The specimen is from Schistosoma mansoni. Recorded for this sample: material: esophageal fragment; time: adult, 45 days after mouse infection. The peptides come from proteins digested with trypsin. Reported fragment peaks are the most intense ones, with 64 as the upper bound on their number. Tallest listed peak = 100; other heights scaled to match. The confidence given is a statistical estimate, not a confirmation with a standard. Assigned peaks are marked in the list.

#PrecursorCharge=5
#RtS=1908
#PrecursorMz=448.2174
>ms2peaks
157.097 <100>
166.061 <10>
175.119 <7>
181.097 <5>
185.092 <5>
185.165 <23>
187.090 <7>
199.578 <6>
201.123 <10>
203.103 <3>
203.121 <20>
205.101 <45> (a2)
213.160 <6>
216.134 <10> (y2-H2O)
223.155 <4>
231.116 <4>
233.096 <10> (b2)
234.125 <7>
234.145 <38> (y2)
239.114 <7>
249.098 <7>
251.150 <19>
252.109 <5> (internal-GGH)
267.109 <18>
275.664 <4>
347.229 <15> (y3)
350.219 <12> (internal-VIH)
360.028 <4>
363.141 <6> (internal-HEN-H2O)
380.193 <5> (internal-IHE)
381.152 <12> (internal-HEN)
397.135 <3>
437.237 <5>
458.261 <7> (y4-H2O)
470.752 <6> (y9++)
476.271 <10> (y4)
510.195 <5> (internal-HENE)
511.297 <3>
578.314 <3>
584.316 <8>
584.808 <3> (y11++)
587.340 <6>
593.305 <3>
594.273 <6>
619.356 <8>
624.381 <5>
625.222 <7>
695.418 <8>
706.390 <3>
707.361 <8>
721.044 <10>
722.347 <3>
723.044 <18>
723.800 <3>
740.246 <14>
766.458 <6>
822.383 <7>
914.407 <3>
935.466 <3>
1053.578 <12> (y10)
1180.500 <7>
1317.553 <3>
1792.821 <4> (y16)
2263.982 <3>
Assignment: TMVIHENEDDLGRGGHELSK
Confidence in the match: 90%
PTMs: none | Theoretical neutral mass: 2236.0542 Da | Precursor error: -1.6 ppm | Bonds covered: 8 of 19 | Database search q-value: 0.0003